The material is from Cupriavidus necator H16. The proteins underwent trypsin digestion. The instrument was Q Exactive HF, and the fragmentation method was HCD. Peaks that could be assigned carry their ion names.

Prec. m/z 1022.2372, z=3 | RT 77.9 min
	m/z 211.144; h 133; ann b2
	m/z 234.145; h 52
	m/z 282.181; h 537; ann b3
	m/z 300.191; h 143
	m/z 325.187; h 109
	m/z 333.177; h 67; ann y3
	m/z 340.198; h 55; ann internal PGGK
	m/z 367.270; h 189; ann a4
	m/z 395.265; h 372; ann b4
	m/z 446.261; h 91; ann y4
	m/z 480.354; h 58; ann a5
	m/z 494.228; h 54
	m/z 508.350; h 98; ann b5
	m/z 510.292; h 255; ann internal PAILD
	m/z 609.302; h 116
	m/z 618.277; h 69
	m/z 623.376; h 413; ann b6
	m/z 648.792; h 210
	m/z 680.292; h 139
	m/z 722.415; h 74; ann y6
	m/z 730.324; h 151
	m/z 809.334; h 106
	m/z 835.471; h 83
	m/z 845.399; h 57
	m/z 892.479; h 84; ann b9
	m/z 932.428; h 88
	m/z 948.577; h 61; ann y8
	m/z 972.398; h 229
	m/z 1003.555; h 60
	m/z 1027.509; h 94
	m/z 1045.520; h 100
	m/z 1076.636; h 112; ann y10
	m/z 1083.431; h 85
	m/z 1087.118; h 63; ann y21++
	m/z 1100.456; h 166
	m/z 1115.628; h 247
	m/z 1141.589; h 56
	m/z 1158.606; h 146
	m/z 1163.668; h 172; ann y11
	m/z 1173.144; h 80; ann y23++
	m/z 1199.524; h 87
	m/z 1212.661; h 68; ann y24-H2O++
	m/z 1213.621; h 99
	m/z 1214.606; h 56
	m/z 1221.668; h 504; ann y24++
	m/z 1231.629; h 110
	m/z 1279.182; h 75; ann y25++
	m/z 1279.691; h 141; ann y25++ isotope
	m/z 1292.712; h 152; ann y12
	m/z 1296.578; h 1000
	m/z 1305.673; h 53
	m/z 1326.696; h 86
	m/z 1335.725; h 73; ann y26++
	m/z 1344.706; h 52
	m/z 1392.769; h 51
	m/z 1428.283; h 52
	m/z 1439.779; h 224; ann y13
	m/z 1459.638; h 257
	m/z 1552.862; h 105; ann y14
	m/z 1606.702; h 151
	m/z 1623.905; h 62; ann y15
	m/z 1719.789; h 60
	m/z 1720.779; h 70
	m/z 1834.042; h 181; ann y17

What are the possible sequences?
IPAILDPN(+0.98)GPGGKPLALFESGAILLYLADK (firm)

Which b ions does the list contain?
b2, b3, b4, b5, b6 and b9.

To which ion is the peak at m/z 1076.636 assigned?
The peak at m/z 1076.636 is the ion y10, which here means the last 10 residues (GAILLYLADK), charge 1+.